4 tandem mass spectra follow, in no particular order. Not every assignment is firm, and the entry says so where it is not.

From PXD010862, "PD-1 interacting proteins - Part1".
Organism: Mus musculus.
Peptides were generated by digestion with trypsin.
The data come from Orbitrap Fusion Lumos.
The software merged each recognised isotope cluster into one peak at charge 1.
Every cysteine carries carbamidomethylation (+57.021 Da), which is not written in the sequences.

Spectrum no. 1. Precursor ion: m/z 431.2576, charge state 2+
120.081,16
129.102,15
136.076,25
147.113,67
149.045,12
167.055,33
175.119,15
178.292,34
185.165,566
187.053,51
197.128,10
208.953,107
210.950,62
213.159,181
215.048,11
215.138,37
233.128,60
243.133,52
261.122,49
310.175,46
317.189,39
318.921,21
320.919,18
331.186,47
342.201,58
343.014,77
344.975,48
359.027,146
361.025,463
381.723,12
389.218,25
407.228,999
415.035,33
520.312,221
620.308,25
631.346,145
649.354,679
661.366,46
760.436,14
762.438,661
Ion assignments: 129.102 (y1-H2O) | 136.076 (imm Y) | 147.113 (y1) | 185.165 (a2) | 213.159 (b2) | 215.138 (int(EI-CO)) | 233.128 (int(PY-CO)) | 243.133 (int(EI)) | 261.122 (int(PY)) | 310.175 (y2) | 342.201 (b3) | 389.218 (y3-H2O) | 407.228 (y3) | 520.312 (y4) | 631.346 (y5-H2O) | 649.354 (y5)
Peptide: IVEIPYK
Confidence: medium
Other possibilities: VIEIPYK, very low
These differ by one swap of neighbours.

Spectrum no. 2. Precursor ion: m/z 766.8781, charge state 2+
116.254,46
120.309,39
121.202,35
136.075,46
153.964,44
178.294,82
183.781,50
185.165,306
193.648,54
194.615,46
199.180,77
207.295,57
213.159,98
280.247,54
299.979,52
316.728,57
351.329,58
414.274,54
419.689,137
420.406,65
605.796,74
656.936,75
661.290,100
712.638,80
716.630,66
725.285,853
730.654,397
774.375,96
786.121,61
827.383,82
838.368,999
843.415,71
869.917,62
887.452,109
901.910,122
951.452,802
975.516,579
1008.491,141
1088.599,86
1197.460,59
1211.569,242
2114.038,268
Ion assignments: none
Peptide: none found

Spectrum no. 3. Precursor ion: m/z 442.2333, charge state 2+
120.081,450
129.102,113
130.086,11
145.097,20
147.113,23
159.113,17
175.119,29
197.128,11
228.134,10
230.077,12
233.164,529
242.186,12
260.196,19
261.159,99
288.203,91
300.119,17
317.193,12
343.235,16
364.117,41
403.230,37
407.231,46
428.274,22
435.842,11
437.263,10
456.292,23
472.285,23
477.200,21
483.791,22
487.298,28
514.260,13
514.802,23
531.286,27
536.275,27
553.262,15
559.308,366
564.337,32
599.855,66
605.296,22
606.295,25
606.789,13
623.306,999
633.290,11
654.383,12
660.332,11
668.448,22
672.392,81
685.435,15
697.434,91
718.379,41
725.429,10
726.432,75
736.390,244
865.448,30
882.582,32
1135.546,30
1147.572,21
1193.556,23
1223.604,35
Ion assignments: 120.081 (imm F) | 129.102 (y1-H2O) | 130.086 (y1-NH3) | 147.113 (y1) | 233.164 (a2) | 242.186 (y2-H2O) | 260.196 (y2) | 261.159 (b2) | 343.235 (y3-CH4SO) | 364.117 (int(SEM[+15.9949])) | 407.231 (y3) | 477.200 (int(LSEM[+15.9949])) | 536.275 (y4) | 559.308 (y5-CH4SO) | 605.296 (y5-H2O) | 623.306 (y5) | 672.392 (y6-CH4SO) | 718.379 (y6-H2O) | 736.390 (y6)
Peptide: FLSEM[+15.9949]LK
Confidence: high

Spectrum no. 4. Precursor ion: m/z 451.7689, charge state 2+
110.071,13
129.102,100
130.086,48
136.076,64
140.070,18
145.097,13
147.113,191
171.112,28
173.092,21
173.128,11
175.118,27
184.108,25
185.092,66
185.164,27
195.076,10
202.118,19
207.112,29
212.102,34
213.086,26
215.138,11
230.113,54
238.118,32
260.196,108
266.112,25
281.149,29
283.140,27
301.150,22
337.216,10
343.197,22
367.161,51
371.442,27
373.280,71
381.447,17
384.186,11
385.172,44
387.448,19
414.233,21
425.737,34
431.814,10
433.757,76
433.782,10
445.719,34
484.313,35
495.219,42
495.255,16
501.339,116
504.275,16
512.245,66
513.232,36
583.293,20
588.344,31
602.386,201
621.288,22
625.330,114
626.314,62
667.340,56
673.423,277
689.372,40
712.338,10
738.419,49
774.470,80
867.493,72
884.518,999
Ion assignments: 129.102 (y1-H2O) | 130.086 (y1-NH3) | 145.097 (int(TA-CO)) | 147.113 (y1) | 173.092 (int(TA)) | 202.118 (a2) | 212.102 (b2-H2O) | 213.086 (b2-NH3) | 230.113 (b2) | 260.196 (y2) | 283.140 (b3-H2O) | 301.150 (b3) | 337.216 (y6 2+) | 343.197 (int(TQL)) | 373.280 (y3) | 384.186 (b4-H2O) | 385.172 (b4-NH3) | 414.233 (int(ATQL)) | 484.313 (y4-NH3) | 501.339 (y4) | 512.245 (b5-H2O) | 513.232 (b5-NH3) | 602.386 (y5) | 625.330 (b6-H2O) | 626.314 (b6-NH3) | 673.423 (y6) | 738.419 (b7-H2O) | 774.470 (y7)
Peptide: QTATQLLK
Confidence: high